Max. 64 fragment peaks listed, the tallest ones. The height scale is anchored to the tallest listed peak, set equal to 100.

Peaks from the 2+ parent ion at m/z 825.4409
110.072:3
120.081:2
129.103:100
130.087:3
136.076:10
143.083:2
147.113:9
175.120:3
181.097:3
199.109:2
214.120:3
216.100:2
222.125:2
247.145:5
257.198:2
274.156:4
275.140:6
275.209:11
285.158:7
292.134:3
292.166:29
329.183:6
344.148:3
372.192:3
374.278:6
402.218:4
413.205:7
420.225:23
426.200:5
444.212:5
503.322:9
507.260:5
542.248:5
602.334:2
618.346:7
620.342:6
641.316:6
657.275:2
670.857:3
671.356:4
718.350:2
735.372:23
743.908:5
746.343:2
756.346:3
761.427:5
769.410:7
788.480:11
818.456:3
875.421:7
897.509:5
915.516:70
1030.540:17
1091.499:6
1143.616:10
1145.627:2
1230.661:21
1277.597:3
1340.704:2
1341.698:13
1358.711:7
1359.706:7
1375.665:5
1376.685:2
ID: YKQSLDPTVDEVKK
Conf.: very high, 99%
Chemical formula: C73H120N18O25; Precursor mass error: +0.0 ppm; Cleavages seen: 12 of 13; From protein: Regulatory-associated protein of mTOR (RPTOR, Q8N122); Protein positions: 119-132; Neutral mass: 1648.867 Da; Order not fixed by the main ion series: T8-V9
Peak annotations:
ion	m/z
y1-H2O	129.103
y8	915.516
b2	292.166
b3	420.225
b6	735.372
y11	1230.661
y9	1030.540
y12-NH3	1341.698
y2	275.209
y10	1143.616
imm(Y)	136.076
y4	503.322
y1	147.113
internal SLDP	413.205
y5	618.346
y12 13C	1359.706
y12	1358.711
internal PTVDEV	641.316
b5	620.342
b2-NH3	275.140
y3	374.278
internal QSL	329.183
b4	507.260
y13++	743.908
b12	1375.665
y8-H2O	897.509
internal PTVDE	542.248
internal QSLD	444.212
y12-NH3++	671.356
b2-H2O	274.156
b3-H2O	402.218
y1-NH3	130.087
internal PT-H2O	181.097
internal VDE	344.148
y7	818.456
y12-H2O++	670.857
b5-H2O	602.334
y12-H2O	1340.704
y2-H2O	257.198
internal QS	216.100
b6-NH3	718.350
internal PT	199.109

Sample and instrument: The sample originates from Homo sapiens. The digestion used trypsin. These are HCD spectra.